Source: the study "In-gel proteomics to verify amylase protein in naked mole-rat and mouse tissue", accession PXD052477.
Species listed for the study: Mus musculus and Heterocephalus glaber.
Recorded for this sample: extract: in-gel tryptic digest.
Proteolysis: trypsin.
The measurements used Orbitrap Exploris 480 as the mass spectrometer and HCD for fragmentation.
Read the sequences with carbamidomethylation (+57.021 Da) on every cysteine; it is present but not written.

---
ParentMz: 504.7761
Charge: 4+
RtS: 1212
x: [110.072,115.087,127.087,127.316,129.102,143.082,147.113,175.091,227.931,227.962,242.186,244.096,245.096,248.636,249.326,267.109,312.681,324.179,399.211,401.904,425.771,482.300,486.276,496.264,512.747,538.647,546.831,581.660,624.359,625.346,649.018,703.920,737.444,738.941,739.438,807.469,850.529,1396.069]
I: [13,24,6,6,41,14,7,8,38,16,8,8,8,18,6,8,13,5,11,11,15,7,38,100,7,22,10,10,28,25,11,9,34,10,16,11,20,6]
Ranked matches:
* AAMEHAGKQEILLKPHSR | 0.99
Modified residues: none
Molecular formula: C87H146N28O25S
Monoisotopic mass: 2015.0735 Da
Share of listed intensity explained: 65%
Source protein: Glycerate kinase (GLYCTK, G5AXM5)
Protein positions: 118-135
Observed mass: 2015.075 Da
Residues the ladder does not order: A6-Q9, E10-I11, H16-R18
Peak annotations: Imm-H = 110.072 | a(2) = 115.087 | b(2) = 143.082 | int. LK = 242.186 | y(4)(2+) = 248.636 | int. EH = 267.109 | y(5)(2+) = 312.681 | y(3) = 399.211 | y(7)(2+) = 425.771 | y(4) = 496.264 | y(14)(3+) = 538.647 | y(9)(2+) = 546.831 | y(15)(3+) = 581.660 | y(5) = 624.359 | y(16)(3+) = 625.346 | y(17)(3+) = 649.018 | y(6) = 737.444 | y(13)(2+) = 738.941 | y(13)(2+) 13C = 739.438 | y(14)(2+) = 807.469 | y(7) = 850.529